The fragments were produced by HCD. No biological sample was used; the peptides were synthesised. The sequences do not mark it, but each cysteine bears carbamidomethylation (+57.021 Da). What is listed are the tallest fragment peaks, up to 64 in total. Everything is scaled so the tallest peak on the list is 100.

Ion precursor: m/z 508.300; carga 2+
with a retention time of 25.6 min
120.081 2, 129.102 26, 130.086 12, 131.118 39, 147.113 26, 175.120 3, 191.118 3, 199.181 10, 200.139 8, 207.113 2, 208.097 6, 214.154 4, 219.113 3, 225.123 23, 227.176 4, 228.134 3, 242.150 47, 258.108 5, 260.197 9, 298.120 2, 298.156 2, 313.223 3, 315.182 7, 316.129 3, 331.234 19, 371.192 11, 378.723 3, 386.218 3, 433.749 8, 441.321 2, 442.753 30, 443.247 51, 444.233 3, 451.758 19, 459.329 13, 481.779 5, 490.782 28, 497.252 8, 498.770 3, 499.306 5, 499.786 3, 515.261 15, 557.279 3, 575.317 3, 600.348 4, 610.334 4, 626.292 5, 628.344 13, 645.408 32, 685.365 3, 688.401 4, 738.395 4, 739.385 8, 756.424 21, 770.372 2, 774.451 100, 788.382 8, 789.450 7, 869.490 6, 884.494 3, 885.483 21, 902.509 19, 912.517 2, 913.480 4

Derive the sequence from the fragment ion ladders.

The precursor, m/z 508.300 with charge state 2+, has neutral mass 1014.585 Da.

y-ion ladder, read starting at the C-terminus, from H2O plus a proton (19.018):
y1 147.113: +128.095 = K
y2 260.197: +113.084 = L/I
y3 331.234: +71.037 = A
y4 459.329: +128.095 = K
y5 645.408: +186.079 = W
y6 774.451: +129.043 = E
y7 902.509: +128.058 = Q
From the last y ion up to MH+: 113.08 = L/I

The b series goes from the N-terminus, and its starting value is a proton (1.007):
b2 242.150: +241.143 = a gap, perhaps L/I + Q
b3 371.192: +129.042 = E
b5 685.365: +314.173 = a gap, perhaps K + W
b7 869.490: +184.125 = a gap, perhaps A + L/I
From the last b ion to the whole peptide (MH+, less water): 128.09 = K

Match: LQEWKALK, calculated mass 1014.586 Da. The ladders do not distinguish L from I.

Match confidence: very high
Peak assignments: 147.113 (y1), 260.197 (y2), 331.234 (y3), 459.329 (y4), 645.408 (y5), 774.451 (y6), 902.509 (y7), 451.758 (y7^2+), 242.150 (b2), 371.192 (b3), 685.365 (b5), 869.490 (b7), 129.102 (y1-H2O), 130.086 (y1-NH3), 313.223 (y3-H2O), 441.321 (y4-H2O), 378.723 (y6-H2O^2+), 884.494 (y7-H2O), 885.483 (y7-NH3), 442.753 (y7-H2O^2+), 443.247 (y7-NH3^2+), 225.123 (b2-NH3), 738.395 (b6-H2O), 214.154 (a2), 499.786 (p-NH3^2+), 200.139 (internal KA), 258.108 (internal QE), 298.120 (internal EW-H2O), 315.182 (internal WK), 316.129 (internal EW), 386.218 (internal WKA), 499.306 (internal WKAL), 515.261 (internal EWKA)